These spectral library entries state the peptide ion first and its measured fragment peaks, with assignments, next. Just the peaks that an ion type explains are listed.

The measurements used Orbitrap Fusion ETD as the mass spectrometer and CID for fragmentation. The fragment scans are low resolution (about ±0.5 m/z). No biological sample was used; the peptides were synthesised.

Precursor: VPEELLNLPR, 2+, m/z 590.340
<peaks>
272.1 [121] y(2)
326.1 [24] b(3)
385.2 [72] y(3)
455.2 [51] b(4)
499.2 [154] y(4)
500.2 [29] y(4) iso1
540.8 [1000] y(9)^2
568.1 [84] b(5)
581.0 [103] precursor-H2O^2
612.3 [163] y(5)
613.3 [28] y(5) iso1
681.3 [46] b(6)
725.4 [107] y(6)
726.5 [23] y(6) iso1
795.3 [33] b(7)
854.4 [113] y(7)
855.4 [28] y(7) iso1
891.4 [34] b(8)-NH3
908.4 [47] b(8)
983.4 [163] y(8)
984.4 [33] y(8) iso1
1080.5 [20] y(9)
</peaks>
Probability correct: 99%

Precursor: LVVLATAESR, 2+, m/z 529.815
<peaks>
185.1 [121] a(2)
213.1 [172] b(2)
312.1 [174] b(3)
391.1 [117] y(3)
397.2 [111] a(4)
423.8 [129] y(8)^2
425.2 [154] b(4)
462.2 [146] y(4)
473.4 [114] y(9)^2
496.3 [222] b(5)
497.5 [75] b(5) iso1
520.6 [1000] precursor-H2O^2
563.2 [329] y(5)
597.3 [127] b(6)
634.2 [340] y(6)
635.2 [78] y(6) iso1
668.3 [93] b(7)
747.3 [231] y(7)
829.4 [80] y(8)-NH3
846.4 [437] y(8)
847.4 [126] y(8) iso1
</peaks>
Probability correct: 99%